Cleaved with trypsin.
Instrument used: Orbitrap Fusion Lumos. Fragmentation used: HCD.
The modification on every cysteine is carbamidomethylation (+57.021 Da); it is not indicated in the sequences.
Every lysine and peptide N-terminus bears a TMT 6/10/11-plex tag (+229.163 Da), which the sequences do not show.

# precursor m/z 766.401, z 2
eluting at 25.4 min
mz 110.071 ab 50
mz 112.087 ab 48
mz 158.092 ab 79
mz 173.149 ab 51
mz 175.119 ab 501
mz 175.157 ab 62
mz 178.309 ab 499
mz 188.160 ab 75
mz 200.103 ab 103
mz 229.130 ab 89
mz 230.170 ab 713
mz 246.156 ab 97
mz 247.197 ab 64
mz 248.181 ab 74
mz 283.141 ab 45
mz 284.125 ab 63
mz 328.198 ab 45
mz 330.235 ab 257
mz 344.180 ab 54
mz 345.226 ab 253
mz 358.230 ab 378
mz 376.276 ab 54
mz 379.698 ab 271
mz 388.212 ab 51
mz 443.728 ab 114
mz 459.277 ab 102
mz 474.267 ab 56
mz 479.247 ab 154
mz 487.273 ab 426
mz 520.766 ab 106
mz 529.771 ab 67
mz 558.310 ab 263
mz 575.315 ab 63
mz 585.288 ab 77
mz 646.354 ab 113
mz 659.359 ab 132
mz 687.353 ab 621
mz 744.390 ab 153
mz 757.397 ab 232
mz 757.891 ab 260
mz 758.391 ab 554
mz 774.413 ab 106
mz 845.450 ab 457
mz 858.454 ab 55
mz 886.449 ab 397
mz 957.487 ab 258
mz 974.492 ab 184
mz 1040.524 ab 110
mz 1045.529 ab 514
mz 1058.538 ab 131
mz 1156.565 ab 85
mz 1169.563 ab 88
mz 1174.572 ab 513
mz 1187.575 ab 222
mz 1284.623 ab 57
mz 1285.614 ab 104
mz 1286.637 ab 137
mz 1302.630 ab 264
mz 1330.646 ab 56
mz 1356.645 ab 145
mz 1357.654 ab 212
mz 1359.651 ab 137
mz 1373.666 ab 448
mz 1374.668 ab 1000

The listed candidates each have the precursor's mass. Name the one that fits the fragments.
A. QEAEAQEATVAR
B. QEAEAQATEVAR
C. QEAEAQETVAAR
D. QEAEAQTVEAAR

Option: B; peptide: QEAEAQATEVAR.

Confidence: 99%
Ions assigned:
- 112.087: imm(R-NH3)
- 158.092: y1-NH3
- 175.119: y1
- 200.103: internal-AQ
- 229.130: y2-NH3
- 230.170: whole tag
- 246.156: y2
- 328.198: y3-NH3
- 330.235: a1
- 345.226: y3
- 358.230: b1
- 459.277: a2
- 474.267: y4
- 487.273: b2
- 558.310: b3
- 575.315: y5
- 646.354: y6
- 659.359: a4
- 687.353: b4
- 757.397: precursor-H2O^2
- 757.891: precursor-NH3^2
- 758.391: b5
- 774.413: y7
- 845.450: y8
- 858.454: a6
- 886.449: b6
- 957.487: b7
- 974.492: y9
- 1040.524: b8-H2O
- 1045.529: y10
- 1058.538: b8
- 1156.565: y11-H2O
- 1169.563: b9-H2O
- 1174.572: y11
- 1187.575: b9
- 1286.637: b10